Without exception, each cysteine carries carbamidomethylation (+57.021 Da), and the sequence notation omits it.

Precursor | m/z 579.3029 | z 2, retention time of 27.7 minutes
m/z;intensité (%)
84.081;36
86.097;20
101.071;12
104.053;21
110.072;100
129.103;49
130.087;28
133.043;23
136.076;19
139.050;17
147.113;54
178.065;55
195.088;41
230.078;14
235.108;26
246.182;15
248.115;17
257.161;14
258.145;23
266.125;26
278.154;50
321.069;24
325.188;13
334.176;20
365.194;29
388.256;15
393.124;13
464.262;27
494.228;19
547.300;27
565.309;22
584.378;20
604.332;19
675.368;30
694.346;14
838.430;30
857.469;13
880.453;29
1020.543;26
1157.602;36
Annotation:
m/z 84.081: immonium K-NH3
m/z 104.053: immonium M
m/z 110.072: immonium H
m/z 129.103: y1-H2O
m/z 130.087: y1-NH3
m/z 147.113: y1
m/z 195.088: b2
m/z 248.115: b3-H2O
m/z 266.125: b3
m/z 278.154: y2
m/z 365.194: b4
m/z 464.262: b5
m/z 494.228: y4
m/z 547.300: b6-H2O
m/z 565.309: b6
m/z 694.346: y6
m/z 880.453: b9
m/z 1020.543: y10
m/z 1157.602: p
Sequences that fit:
1. HGAVVTVTDMK [99%]
Theoretical neutral mass: 1156.5910 Da
Backbone bonds with an ion: 9 of 10
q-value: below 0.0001
Protein: UDP-N-acetylmuramoylalanine--D-glutamate ligase (murD, A0AAE6IUK7)
Neutral mass: 1156.591 Da
Apparently also in the isolation window: CCYATDIQK, charge 2, m/z 579.75; its peaks: b2 321.069, y3 388.256, y5 604.332, y6 675.368, y7 838.430

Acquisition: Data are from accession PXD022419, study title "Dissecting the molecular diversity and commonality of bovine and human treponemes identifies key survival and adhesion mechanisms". Peptides were produced with trypsin as the protease. Recorded on Q Exactive.